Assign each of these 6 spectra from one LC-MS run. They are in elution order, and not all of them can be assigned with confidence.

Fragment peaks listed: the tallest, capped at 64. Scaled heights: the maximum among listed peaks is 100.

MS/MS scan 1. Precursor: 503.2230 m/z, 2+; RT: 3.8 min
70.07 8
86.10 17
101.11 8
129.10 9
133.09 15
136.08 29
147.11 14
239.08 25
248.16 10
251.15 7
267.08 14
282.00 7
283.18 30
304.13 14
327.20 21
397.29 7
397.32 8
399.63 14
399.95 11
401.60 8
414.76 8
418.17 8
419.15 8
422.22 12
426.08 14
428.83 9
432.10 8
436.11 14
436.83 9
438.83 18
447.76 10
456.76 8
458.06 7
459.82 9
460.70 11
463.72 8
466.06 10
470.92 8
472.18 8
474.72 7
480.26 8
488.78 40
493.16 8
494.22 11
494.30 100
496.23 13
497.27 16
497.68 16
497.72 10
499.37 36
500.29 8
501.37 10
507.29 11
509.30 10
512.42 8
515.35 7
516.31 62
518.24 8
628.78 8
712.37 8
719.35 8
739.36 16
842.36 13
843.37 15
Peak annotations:
147.11  y1
496.23  y4
739.36  y7
842.36  y8
267.08  b2
239.08  a2
494.22  prec-18(2+)
101.11  imm(K)
136.08  imm(Y)
Interpretation: YCAATDYAK, weak, 60%
Neutral mass: 1004.431 Da

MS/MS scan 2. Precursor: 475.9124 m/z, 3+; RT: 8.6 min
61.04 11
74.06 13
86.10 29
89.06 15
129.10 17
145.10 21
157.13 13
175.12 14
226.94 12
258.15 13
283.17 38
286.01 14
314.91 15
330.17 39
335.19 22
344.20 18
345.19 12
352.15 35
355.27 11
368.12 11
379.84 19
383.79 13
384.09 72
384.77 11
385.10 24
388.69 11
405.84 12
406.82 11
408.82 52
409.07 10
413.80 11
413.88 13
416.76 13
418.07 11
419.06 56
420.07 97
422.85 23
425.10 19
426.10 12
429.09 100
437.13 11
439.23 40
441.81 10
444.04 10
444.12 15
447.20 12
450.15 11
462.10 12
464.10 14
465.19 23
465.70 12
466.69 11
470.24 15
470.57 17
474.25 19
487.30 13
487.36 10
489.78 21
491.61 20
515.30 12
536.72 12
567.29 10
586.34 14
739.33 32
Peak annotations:
175.12  y1
439.23  y3
567.29  y4
739.33  y6
355.27  b3
515.30  b4
258.15  b4(2+)
586.34  b5
344.20  b6(2+)
447.20  y8-18(2+)
335.19  b6-18(2+)
487.30  a4
470.24  prec-17(3+)
74.06  imm(T)
86.10  imm(L/I)
Interpretation: KLIC[Carbamidomethyl]ATN[Deamidated]GQTYR, strong, 95%
Mods: carbamidomethylation on C4 and deamidation on N7 | Species: Equus caballus | Neutral mass: 1424.715 Da

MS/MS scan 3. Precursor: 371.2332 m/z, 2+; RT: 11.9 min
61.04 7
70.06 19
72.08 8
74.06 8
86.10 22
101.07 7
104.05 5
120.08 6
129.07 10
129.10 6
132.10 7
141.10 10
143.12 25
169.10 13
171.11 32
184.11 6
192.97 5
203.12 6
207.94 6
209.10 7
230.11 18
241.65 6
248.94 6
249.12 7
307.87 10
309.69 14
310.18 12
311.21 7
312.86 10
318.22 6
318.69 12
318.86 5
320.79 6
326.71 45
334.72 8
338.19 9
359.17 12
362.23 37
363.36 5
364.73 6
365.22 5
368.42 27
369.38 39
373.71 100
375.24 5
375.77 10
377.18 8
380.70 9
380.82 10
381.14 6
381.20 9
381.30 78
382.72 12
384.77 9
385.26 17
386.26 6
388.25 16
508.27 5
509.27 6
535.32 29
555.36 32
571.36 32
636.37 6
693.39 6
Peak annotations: none
Interpretation: unassigned
Neutral mass: 740.452 Da

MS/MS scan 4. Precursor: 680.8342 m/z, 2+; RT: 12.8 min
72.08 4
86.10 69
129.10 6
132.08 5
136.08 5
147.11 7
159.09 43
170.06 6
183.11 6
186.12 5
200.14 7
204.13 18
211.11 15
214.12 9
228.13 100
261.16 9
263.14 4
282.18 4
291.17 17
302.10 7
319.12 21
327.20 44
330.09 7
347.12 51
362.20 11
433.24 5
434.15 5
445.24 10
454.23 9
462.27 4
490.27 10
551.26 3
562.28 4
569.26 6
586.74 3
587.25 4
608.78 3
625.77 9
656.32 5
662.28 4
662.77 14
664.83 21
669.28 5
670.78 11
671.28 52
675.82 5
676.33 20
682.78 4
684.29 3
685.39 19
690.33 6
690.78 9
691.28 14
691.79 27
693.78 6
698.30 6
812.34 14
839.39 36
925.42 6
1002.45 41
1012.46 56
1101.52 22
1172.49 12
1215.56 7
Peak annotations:
147.11  y1
204.13  y2
291.17  y3
454.23  y4
347.12  b2
434.15  b3
129.10  y1-18
186.12  y2-18
569.26  b9-18(2+)
319.12  a2
86.10  imm(L/I)
136.08  imm(Y)
159.09  imm(W)
Interpretation: WC[Carbamidomethyl]SLTEKYSGK selected as M+2, weak, 55%
Neutral mass: 1359.654 Da (M+2 peak)

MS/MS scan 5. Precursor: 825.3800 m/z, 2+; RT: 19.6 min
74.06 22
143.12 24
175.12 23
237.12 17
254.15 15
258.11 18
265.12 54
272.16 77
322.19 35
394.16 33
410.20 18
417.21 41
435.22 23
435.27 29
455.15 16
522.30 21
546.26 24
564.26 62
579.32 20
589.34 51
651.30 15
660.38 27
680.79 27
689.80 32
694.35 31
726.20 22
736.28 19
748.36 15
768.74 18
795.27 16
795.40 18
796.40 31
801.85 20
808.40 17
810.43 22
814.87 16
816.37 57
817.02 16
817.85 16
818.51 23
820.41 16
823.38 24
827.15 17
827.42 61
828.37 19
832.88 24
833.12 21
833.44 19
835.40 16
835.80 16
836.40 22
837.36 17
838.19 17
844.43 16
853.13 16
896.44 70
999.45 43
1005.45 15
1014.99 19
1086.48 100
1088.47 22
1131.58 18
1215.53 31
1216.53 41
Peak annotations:
175.12  y1
322.19  y2
435.27  y3
522.30  y4
579.32  y5
694.35  y6
795.40  y7
896.44  y8
999.45  y9
1086.48  y10
1215.53  y11
689.80  y12(2+)
272.16  b3
435.22  b4
564.26  b5
651.30  b6
680.79  y12-18(2+)
254.15  b3-18
417.21  b4-18
546.26  b5-18
143.12  a2
816.37  prec-18(2+)
237.12  TY-28 internal
265.12  TY internal
74.06  imm(T)
1216.53  y11 13C
Interpretation: GLTYESCTTDGSLFR, very strong, 99%
Mods: none | Species: Equus caballus | Neutral mass: 1648.745 Da

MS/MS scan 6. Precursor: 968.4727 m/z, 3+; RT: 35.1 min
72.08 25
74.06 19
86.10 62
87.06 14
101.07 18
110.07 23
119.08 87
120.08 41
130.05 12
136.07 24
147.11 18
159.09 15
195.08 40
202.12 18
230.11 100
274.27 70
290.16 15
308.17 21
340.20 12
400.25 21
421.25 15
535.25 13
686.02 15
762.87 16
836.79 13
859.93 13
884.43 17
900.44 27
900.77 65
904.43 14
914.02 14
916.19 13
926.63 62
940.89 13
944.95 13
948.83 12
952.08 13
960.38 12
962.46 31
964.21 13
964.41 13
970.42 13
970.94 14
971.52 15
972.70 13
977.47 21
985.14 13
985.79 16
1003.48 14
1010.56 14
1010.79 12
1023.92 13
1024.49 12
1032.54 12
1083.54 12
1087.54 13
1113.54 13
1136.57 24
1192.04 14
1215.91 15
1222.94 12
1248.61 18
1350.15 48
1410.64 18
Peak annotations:
147.11  y1
74.06  y1(2+)
535.25  y4
1410.64  y10
1192.04  y18(2+)
195.08  b2
308.17  b3
421.25  b4
1136.57  b10
904.43  b15(2+)
1248.61  b20(2+)
290.16  b3-18
977.47  b16-17(2+)
962.46  prec-17(3+)
72.08  imm(V)
86.10  imm(L/I)
101.07  imm(Q)
110.07  imm(H)
120.08  imm(F)
136.07  imm(Y)
159.09  imm(W)
Interpretation: HGIIVDWDTVQDIWEYLFHQEMK selected as M+1, weak, 40%
Neutral mass: 2902.396 Da (M+1 peak)

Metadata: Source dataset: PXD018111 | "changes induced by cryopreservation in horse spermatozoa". The origin of the sample is Equus caballus. The study examines how cryopreservation changes the proteome of stallion spermatozoa. It uses a split-sample design: each ejaculate was divided into a fresh aliquot and a frozen-thawed aliquot. Samples were pooled per stallion before LC-MS/MS proteomics. Experimental condition: material: spermatozoa; method: UHPLC-Q-TOF MS/MS, positive mode. Proteolysis was carried out with trypsin. Fragmentation technique: CID.